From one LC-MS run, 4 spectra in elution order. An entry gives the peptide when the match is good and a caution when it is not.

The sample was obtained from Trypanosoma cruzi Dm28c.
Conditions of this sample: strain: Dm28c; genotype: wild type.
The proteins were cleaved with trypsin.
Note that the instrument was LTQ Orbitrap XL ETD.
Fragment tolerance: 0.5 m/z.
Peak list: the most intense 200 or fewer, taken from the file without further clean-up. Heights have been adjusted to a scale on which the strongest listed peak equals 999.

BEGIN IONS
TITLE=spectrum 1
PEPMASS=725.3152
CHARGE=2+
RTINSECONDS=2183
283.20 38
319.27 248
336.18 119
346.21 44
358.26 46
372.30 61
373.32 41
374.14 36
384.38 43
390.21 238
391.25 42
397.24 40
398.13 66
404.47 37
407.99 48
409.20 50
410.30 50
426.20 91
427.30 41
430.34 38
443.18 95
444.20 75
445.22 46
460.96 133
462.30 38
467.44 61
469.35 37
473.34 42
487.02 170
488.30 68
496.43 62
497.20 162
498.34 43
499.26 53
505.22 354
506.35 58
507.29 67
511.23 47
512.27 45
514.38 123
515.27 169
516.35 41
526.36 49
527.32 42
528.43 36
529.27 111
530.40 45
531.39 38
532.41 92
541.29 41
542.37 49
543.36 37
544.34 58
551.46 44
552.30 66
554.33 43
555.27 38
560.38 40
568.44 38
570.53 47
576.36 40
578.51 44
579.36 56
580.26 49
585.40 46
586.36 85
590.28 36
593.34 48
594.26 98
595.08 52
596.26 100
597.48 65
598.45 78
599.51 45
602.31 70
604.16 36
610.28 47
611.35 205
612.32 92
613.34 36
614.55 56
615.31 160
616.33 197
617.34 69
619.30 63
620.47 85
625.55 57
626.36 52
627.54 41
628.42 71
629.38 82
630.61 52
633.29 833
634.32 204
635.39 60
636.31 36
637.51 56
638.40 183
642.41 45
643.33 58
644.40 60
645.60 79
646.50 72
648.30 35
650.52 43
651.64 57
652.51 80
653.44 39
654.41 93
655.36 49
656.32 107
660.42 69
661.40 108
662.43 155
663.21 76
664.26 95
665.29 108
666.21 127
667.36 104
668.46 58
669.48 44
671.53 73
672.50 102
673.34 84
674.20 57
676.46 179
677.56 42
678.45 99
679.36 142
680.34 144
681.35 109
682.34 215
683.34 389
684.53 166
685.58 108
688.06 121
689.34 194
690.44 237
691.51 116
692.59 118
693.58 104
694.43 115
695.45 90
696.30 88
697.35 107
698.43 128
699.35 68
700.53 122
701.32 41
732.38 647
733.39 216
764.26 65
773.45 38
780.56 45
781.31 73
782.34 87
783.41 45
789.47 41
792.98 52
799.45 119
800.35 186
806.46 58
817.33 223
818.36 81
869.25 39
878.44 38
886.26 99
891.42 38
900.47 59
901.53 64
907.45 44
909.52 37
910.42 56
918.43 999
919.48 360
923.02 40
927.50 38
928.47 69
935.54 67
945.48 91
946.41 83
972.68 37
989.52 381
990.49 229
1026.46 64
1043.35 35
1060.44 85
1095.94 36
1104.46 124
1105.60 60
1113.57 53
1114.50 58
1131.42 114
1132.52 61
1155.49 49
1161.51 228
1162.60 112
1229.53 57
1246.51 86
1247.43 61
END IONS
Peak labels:
319.27 → y3
390.21 → y4
505.22 → y5
633.29 → y6
732.38 → y7
918.43 → y8
989.52 → y9
1104.46 → y10
1161.51 → y11
638.40 → y12^2
346.21 → b4
817.33 → b8
945.48 → b9
1060.44 → b10
1131.42 → b11
1246.51 → b12
615.31 → y6-H2O
900.47 → y8-H2O
443.18 → b5-H2O
515.27 → b6-NH3
800.35 → b8-NH3
391.25 → y4 iso1
506.35 → y5 iso1
516.35 → b6-NH3 iso1
634.32 → y6 iso1
733.39 → y7 iso1
818.36 → b8 iso1
919.48 → y8 iso1
990.49 → y9 iso1
1105.60 → y10 iso1
1132.52 → b11 iso1
1162.60 → y11 iso1
1247.43 → b12 iso1
Match: SSNGDAWVQDAN[+0.9840]GK - 0.98

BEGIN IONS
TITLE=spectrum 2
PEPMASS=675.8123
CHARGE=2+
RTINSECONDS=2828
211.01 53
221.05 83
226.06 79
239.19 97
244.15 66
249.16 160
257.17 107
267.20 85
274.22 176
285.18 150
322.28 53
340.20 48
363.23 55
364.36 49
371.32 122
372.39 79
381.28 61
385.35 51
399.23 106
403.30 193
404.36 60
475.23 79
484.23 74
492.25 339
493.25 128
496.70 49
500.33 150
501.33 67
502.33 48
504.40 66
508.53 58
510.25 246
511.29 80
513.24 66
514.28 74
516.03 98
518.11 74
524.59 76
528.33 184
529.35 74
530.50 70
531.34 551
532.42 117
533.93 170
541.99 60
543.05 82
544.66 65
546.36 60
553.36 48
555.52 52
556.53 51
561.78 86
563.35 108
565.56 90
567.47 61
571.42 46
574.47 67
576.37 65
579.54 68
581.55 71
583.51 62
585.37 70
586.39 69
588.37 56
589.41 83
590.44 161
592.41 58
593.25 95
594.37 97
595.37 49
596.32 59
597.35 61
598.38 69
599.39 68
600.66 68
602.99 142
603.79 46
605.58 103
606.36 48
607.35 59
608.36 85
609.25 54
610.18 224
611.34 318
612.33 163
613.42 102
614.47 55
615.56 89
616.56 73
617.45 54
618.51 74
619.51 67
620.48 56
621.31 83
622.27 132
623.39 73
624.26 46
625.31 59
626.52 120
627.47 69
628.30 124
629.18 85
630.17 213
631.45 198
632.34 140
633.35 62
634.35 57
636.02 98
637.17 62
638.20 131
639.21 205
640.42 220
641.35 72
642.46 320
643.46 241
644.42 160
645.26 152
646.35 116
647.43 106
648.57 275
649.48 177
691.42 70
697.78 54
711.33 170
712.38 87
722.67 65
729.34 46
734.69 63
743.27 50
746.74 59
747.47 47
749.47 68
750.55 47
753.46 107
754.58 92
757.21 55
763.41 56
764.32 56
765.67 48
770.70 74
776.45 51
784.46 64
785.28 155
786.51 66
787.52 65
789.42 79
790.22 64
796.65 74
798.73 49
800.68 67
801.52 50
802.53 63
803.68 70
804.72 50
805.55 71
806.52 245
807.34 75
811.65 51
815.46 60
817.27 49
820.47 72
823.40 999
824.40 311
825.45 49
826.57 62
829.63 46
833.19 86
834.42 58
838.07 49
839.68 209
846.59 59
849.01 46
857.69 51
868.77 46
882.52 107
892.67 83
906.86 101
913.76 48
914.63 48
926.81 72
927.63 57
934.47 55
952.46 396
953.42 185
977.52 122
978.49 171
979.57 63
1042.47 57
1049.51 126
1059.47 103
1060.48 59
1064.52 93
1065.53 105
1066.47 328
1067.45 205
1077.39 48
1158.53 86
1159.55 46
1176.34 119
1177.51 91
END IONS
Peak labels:
274.22 → y2
403.30 → y3
531.34 → y4
823.40 → y6
952.46 → y7
1066.47 → y8
533.93 → y8^2
590.44 → y9^2
285.18 → b2
399.23 → b3
528.33 → b4
1077.39 → b8
514.28 → y4-NH3
934.47 → y7-H2O
267.20 → b2-H2O
381.28 → b3-H2O
510.25 → b4-H2O
1059.47 → b8-H2O
1158.53 → b9-H2O
371.32 → a3
500.33 → a4
257.17 → a2 or y2-NH3
1049.51 → y8-NH3 or a8
404.36 → y3 iso1
529.35 → b4 iso1
532.42 → y4 iso1
824.40 → y6 iso1
953.42 → y7 iso1
1067.45 → y8 iso1
Match: [+42.0106]-ELNEYEQEVR - 0.80

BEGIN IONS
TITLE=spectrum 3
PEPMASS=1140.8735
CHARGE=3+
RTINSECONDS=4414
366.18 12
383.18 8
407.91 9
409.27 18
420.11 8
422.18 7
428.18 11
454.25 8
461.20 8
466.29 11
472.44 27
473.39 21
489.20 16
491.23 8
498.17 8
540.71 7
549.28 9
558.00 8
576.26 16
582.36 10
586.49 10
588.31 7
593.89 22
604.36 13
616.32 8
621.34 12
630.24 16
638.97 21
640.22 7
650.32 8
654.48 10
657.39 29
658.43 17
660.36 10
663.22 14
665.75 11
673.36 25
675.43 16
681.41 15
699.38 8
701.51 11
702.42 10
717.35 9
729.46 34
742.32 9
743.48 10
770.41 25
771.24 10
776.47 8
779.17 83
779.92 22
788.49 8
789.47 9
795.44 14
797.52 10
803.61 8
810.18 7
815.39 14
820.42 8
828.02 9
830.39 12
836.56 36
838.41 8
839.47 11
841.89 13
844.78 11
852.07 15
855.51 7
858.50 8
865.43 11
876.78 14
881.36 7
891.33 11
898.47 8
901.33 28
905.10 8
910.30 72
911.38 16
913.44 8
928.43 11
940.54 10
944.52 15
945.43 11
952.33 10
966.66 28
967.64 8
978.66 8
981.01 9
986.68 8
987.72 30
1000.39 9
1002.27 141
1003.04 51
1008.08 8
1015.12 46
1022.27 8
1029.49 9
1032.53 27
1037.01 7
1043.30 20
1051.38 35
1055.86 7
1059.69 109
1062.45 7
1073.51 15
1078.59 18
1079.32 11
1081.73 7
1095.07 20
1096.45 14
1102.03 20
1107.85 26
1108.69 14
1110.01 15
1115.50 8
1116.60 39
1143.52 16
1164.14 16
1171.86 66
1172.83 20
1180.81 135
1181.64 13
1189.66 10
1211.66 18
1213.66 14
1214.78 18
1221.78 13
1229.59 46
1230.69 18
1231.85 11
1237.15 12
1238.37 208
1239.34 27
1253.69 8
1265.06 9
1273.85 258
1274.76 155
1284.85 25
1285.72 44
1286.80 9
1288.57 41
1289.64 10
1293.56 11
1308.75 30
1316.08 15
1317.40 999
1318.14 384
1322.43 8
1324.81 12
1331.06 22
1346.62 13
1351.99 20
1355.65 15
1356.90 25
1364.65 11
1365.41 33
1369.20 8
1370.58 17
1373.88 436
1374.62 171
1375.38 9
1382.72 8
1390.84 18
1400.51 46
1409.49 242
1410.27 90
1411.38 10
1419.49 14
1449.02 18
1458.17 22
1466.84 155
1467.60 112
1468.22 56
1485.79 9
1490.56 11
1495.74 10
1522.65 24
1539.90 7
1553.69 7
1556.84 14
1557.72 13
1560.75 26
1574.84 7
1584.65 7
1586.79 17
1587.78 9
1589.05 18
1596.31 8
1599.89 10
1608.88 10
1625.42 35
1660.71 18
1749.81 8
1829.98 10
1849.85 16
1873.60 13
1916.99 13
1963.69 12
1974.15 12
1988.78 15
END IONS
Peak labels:
472.44 → y4
1229.59 → y11
779.17 → y14^2
836.56 → y15^2
966.66 → y17^2
1002.27 → y18^2
1059.69 → y19^2
1180.81 → y21^2
1238.37 → y22^2
1273.85 → y23^2
1317.40 → y24^2
1373.88 → y25^2
1409.49 → y26^2
1466.84 → y27^2
657.39 → b7-H2O
770.41 → b8-H2O
1043.30 → b11-H2O
771.24 → b8-H2O iso1
1230.69 → y11 iso1
Match: TGSS[+27.9949]QDALSADEIDALFDVLDRENTGSIPAER - 0.25; alternatively TGS[+27.9949]SQDALSADEIDALFDVLDRENTGSIPAER - 0.25; alternatively [+27.9949]-TGSSQDALSADEIDALFDVLDRENTGSIPAER - 0.25; alternatively T[+27.9949]GSSQDALSADEIDALFDVLDRENTGSIPAER - 0.10
The peaks do not settle the modification site.

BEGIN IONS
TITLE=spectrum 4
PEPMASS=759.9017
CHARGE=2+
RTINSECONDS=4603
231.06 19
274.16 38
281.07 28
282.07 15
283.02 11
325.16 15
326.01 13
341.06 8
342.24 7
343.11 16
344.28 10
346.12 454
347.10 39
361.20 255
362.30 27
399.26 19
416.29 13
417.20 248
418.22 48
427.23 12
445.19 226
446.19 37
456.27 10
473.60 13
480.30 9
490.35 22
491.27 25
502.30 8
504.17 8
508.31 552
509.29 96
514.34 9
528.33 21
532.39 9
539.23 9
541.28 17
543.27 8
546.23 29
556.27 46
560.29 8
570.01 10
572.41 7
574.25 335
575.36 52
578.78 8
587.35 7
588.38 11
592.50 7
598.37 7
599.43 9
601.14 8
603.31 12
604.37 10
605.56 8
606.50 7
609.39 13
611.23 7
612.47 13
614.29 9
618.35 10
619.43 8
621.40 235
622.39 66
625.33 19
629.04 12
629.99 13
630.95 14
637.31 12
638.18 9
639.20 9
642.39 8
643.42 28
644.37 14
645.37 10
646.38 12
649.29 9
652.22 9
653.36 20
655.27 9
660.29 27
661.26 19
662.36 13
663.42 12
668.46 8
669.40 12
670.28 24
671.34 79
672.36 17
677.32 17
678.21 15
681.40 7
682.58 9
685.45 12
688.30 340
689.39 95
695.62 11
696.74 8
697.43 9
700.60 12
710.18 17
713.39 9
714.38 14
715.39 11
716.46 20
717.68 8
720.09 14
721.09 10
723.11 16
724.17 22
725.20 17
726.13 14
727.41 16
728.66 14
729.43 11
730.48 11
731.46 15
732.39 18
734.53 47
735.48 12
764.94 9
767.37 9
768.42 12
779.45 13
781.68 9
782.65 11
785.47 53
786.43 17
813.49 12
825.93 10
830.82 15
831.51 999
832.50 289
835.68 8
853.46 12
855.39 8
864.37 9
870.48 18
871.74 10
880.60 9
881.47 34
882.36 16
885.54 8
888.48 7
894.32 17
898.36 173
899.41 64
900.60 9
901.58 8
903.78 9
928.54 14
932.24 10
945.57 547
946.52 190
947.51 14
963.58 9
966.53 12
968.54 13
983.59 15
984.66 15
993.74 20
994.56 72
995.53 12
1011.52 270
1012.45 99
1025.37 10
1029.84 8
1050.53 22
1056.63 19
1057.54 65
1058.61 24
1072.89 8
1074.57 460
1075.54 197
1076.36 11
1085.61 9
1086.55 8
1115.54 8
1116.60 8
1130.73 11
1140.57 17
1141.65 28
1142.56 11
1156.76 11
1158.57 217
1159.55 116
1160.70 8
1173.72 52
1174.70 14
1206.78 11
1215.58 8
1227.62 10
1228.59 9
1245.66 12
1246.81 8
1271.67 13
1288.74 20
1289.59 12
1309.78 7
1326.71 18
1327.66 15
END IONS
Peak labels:
274.16 → y2
361.20 → y3
508.31 → y4
621.40 → y5
734.53 → y6
831.51 → y7
945.57 → y8
1074.57 → y9
1173.72 → y10
1288.74 → y11
346.12 → b3
445.19 → b4
574.25 → b5
688.30 → b6
785.47 → b7
898.36 → b8
1011.52 → b9
1158.57 → b10
490.35 → y4-H2O
491.27 → y4-NH3
716.46 → y6-H2O
1057.54 → y9-NH3
556.27 → b5-H2O
670.28 → b6-H2O
671.34 → b6-NH3
881.47 → b8-NH3
994.56 → b9-NH3
1141.65 → b10-NH3
417.20 → a4
546.23 → a5
660.29 → a6
362.30 → y3 iso1
446.19 → b4 iso1
509.29 → y4 iso1
575.36 → b5 iso1
622.39 → y5 iso1
672.36 → b6-NH3 iso1
689.39 → b6 iso1
735.48 → y6 iso1
786.43 → b7 iso1
832.50 → y7 iso1
882.36 → b8-NH3 iso1
899.41 → b8 iso1
946.52 → y8 iso1
995.53 → b9-NH3 iso1
1012.45 → b9 iso1
1058.61 → y9-NH3 iso1
1075.54 → y9 iso1
1142.56 → b10-NH3 iso1
1159.55 → b10 iso1
1174.70 → y10 iso1
1289.59 → y11 iso1
Match: [+26.0157]-FGDVENPLLFSVR - 0.90